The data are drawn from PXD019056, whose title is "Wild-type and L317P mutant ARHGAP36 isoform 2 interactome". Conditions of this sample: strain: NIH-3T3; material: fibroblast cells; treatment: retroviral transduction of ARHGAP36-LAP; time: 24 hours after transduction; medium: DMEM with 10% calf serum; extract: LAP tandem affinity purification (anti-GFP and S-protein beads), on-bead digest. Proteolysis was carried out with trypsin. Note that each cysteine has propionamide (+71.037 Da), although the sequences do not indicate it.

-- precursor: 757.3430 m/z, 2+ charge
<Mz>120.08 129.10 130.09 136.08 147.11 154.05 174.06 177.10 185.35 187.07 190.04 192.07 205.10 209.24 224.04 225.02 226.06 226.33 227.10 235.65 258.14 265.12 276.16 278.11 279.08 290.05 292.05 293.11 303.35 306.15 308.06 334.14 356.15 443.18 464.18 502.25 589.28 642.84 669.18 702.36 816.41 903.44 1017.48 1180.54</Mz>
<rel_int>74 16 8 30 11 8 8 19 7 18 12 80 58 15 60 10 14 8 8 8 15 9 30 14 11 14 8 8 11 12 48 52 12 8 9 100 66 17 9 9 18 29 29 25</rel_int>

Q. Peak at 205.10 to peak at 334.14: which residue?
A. Measured gap 129.04 versus residue mass 129.04: a match to glutamate (E).

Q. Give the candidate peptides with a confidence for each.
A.
1. FGEYNSNISPEEK [secure, 99%]

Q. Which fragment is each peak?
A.
* 120.08 = F immonium
* 129.10 = y1-H2O
* 130.09 = y1-NH3
* 136.08 = Y immonium
* 147.11 = y1
* 177.10 = a2
* 187.07 = internal GE
* 205.10 = b2
* 227.10 = internal PE
* 258.14 = y2-H2O
* 265.12 = internal EY-CO
* 276.16 = y2
* 278.11 = internal YN
* 293.11 = internal EY
* 306.15 = a3
* 334.14 = b3
* 443.18 = internal SPEE
* 464.18 = internal GEYN
* 502.25 = y4
* 589.28 = y5
* 702.36 = y6
* 816.41 = y7
* 903.44 = y8
* 1017.48 = y9
* 1180.54 = y10

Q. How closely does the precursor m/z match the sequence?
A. The calculated m/z equals 757.3439; accordingly, the error equals -1.2 ppm.